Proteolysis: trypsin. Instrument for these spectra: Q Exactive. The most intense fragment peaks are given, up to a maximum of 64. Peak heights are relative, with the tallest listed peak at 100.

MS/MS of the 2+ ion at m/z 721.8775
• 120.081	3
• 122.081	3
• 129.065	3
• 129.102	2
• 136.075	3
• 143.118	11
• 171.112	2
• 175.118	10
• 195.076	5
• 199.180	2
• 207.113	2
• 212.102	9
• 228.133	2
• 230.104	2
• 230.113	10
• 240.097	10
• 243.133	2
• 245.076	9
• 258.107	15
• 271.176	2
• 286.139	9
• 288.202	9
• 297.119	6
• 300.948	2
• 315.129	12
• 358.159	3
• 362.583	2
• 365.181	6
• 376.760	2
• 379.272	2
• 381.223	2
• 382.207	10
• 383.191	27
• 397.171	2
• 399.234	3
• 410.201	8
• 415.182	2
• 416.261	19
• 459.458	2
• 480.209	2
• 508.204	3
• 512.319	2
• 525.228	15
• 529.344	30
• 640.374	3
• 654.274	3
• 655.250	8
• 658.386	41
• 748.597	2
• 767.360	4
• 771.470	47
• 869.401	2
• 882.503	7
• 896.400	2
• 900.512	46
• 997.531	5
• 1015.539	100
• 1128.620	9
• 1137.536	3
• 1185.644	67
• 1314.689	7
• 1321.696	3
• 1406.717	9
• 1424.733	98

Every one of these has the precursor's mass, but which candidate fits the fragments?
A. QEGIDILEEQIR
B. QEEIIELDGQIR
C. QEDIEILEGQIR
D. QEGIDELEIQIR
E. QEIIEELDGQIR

Candidate D, QEGIDELEIQIR. b and y ions with a match: 10 for A, 6 for B, 6 for C, 13 for D and 6 for E.

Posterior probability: 99%
Matched peaks:
int(GI-CO) 143.118
int(GI) 171.112
y1 175.118
a2 230.113
b2-H2O 240.097
int(EL) 243.133
int(DE) 245.076
b2 258.107
y2-NH3 271.176
int(GID) 286.139
y2 288.202
b3-H2O 297.119
b3 315.129
int(IDE) 358.159
y3-NH3 399.234
b4-H2O 410.201
int(EGID) 415.182
y3 416.261
y4-NH3 512.319
b5-H2O 525.228
y4 529.344
y5-H2O 640.374
b6-H2O 654.274
b6-NH3 655.250
y5 658.386
b7-H2O 767.360
y6 771.470
y7-H2O 882.503
b8-H2O 896.400
y7 900.512
y8-H2O 997.531
y8 1015.539
y9 1128.620
b10-H2O 1137.536
y10 1185.644
y11 1314.689